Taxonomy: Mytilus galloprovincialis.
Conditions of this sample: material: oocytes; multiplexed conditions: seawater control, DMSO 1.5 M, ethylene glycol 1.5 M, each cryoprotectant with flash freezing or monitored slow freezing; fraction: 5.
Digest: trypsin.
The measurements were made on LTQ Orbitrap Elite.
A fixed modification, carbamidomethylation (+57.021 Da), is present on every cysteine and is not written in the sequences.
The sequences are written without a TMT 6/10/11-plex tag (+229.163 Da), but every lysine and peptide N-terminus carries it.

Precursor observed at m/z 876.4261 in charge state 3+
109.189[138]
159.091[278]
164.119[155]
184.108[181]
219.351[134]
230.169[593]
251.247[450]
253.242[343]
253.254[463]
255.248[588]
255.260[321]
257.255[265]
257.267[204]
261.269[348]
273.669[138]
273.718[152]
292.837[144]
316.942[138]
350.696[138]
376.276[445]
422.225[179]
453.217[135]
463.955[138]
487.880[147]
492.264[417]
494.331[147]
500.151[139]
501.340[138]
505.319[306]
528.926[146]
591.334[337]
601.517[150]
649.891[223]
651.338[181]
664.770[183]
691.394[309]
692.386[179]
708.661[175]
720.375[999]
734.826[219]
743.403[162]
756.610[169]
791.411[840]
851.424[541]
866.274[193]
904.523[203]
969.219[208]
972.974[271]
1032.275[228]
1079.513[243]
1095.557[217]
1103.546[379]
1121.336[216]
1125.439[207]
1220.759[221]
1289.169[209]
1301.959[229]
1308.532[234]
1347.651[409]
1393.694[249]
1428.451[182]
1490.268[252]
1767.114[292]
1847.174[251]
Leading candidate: DFVEAPSQMLENWCWEK (0.99)
Mods: only the fixed ones
Formula: C113[13C]8H177N25[15N]2O34S2
Precursor error: -1.4 ppm
Intensity explained: 33%
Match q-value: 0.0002
Protein match: Patched 1 (MGAL_10B005736, A0A8B6DY98)
Position in protein: 1458-1474
Observed mass: 2626.256 Da
Assignments: y1 = 376.28, y2 = 505.32, y3 = 691.39, y4 = 851.42, y8 = 1393.69, b2 = 492.26, b3 = 591.33, b4 = 720.38, b5 = 791.41, b8 = 1103.55, imm(W) = 159.09, intact tag = 230.17